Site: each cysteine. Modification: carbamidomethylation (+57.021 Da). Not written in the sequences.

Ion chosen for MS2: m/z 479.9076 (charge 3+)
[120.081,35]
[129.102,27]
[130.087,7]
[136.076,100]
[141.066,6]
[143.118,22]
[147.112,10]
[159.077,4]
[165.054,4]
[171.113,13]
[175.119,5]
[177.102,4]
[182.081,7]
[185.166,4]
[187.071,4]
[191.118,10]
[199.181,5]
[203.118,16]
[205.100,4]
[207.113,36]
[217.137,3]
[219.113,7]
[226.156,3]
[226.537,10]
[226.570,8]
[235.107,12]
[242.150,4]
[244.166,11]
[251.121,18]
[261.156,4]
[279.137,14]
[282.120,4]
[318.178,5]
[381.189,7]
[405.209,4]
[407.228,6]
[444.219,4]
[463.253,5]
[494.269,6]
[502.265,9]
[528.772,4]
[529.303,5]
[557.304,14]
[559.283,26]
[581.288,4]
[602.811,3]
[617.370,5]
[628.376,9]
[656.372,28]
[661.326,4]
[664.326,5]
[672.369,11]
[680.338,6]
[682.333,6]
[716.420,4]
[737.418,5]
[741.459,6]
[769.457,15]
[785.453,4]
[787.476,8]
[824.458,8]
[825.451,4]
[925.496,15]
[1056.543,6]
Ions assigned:
* 147.112 = y1 +K
* 244.166 = y2 +P
* 407.228 = y3 +Y
* 737.418 = y6 +TTK
* 824.458 = y7 +S
* 925.496 = y8 +T
* 463.253 = y8++
* 1056.543 = y9 +M
* 528.772 = y9++
* 235.107 = b2 +YA
* 129.102 = y1-H2O
* 130.087 = y1-NH3
* 226.156 = y2-H2O
* 207.113 = a2
* 120.081 = immonium F
* 136.076 = immonium Y
Sequence: YAFMTSTTKYPK (confidence 99%)
PTMs: none | Precursor error: -0.0 ppm | Bond coverage: 8 of 11 | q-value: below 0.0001 | Protein match: ABC-type sugar transport system, periplasmic component (Ferpe_0452, H9UAP9) | Organism: Fervidobacterium pennivorans | Measured neutral mass: 1436.701 Da

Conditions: The sample was taken from Fervidobacterium pennivorans DSM 9078. Recorded for this sample: strain: DSM 9078; genome: CP003260. For digestion, trypsin was used. Mass spectrometer: Orbitrap Exploris 480.